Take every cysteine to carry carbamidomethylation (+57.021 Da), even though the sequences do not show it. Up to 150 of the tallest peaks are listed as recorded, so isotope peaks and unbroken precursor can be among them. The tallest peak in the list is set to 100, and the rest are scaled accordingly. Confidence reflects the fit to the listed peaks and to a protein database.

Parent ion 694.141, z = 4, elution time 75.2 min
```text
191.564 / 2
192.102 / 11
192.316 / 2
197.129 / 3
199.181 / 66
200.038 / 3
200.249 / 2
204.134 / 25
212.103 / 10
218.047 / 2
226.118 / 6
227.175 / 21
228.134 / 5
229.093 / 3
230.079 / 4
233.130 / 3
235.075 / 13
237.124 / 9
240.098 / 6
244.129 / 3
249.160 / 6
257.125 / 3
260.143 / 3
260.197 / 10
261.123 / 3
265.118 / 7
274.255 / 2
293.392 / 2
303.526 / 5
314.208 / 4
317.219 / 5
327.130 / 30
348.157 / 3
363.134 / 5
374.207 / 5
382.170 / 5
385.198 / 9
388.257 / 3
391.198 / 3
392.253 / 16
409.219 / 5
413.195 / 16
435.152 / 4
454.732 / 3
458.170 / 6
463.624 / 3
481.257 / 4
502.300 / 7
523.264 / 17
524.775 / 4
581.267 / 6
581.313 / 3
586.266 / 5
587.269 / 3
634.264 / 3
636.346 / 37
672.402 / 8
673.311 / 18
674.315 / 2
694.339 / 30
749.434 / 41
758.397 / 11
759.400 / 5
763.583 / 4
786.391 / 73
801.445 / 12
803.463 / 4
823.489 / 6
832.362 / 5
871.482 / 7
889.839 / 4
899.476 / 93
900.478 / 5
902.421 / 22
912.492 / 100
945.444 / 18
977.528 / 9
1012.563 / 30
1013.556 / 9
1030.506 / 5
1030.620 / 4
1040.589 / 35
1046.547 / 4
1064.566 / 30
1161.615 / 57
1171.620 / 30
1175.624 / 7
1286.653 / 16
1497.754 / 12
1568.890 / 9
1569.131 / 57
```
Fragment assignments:
204.134,y2 +GK
317.219,y3 +I
388.257,y4 +A
502.300,y5 +N
672.402,y7 +GI
801.445,y8 +E
227.175,b2 +II
314.208,b3 +S
945.444,b9
199.181,a2
Match: IISM[+15.9949]QQGGNLAAVYKRLIEGINAIGK
Estimated confidence: good
Competing matches: none found
Modifications: oxidation on M4
Chemical formula: C122H209N35O36S
Backbone bonds with an ion: 9 of 25
Neutral mass: 2772.535 Da
Another precursor seems to contribute: GAFHPYILIYTPNDMKYILNYAR [z=4] - y3 409.219, b4 413.195, y4 523.264, y5 636.346, b6 673.311, y6 749.434, b7 786.391, b8 899.476, y7 912.492, b9 1012.563, y8 1040.589, b10 1175.624, y10 1286.653, y12 1497.754

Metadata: Sample organism: Schistosoma mansoni. Conditions of this sample: material: esophageal fragment; time: adult, 45 days after mouse infection. Peptides were produced with trypsin as the protease.